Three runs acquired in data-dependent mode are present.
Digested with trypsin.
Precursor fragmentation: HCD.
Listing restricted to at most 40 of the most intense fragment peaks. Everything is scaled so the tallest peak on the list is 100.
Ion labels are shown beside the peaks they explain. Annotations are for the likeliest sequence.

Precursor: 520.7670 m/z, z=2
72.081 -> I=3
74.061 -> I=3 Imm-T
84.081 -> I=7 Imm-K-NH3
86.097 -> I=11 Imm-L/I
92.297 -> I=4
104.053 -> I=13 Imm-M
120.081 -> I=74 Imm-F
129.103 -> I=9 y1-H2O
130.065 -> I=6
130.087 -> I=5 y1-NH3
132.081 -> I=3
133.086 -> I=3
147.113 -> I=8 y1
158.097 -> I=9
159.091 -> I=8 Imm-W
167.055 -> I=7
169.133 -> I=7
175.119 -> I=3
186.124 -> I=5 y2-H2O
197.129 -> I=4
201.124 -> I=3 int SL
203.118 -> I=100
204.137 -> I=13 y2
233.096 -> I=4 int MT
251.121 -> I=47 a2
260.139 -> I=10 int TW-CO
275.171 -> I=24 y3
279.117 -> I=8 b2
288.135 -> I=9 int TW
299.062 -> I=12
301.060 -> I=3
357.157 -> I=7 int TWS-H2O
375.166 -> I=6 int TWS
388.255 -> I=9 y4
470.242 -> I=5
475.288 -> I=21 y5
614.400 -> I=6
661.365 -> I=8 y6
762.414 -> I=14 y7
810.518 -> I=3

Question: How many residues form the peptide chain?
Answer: 9 residues in total.

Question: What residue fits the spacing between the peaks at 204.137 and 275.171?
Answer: Taking the difference yields 71.034, in agreement with alanine (A), residue mass 71.037.

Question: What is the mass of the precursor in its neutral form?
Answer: (m/z − 1.00728) × 2 = 1039.519 Da.

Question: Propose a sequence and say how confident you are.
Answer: FMTWSLAGK (99%)

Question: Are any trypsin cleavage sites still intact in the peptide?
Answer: No missed sites.

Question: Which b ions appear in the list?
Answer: b2.